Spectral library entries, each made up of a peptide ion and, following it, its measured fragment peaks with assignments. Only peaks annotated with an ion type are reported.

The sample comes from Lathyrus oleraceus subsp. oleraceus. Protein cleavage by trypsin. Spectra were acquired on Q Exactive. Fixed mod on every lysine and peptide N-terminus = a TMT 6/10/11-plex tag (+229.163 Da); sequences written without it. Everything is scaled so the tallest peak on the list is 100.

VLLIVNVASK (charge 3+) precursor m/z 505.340
[555.407, 100] [b3]
[668.491, 67] [b4]
[442.323, 60] [b2]
[534.345, 44] [y3]
[230.170, 42] [intact tag]
[463.308, 40] [y2]
[376.275, 31] [y1]
[329.238, 17] [b1]
[767.559, 17] [b5]
[881.604, 14] [b6]
[214.118, 8] [internal VN]
[186.124, 7] [internal VN-CO]
[527.414, 6] [a3]
[633.413, 5] [y4]
[301.243, 5] [a1]
[640.495, 5] [a4]
[747.456, 5] [y5]
[516.332, 3] [y3-H2O]
How sure: 90%
Other candidates: VLLVINVASK (prob. 5%)

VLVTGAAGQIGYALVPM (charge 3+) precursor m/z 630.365
[770.497, 100] [b6]
[247.111, 94] [y2]
[841.535, 50] [b7]
[1026.618, 44] [b9]
[699.459, 34] [b5]
[442.323, 33] [b2]
[136.076, 29] [immonium Y]
[230.170, 25] [intact tag]
[681.448, 25] [b5-H2O]
[329.239, 18] [b1]
[642.439, 17] [b4]
[541.391, 16] [b3]
[292.129, 15] [internal GYA]
[898.560, 15] [b8]
[257.124, 9] [internal AGQ]
[186.088, 8] [internal GQ]
[742.504, 8] [a6]
[301.244, 5] [a1]
How sure: 99%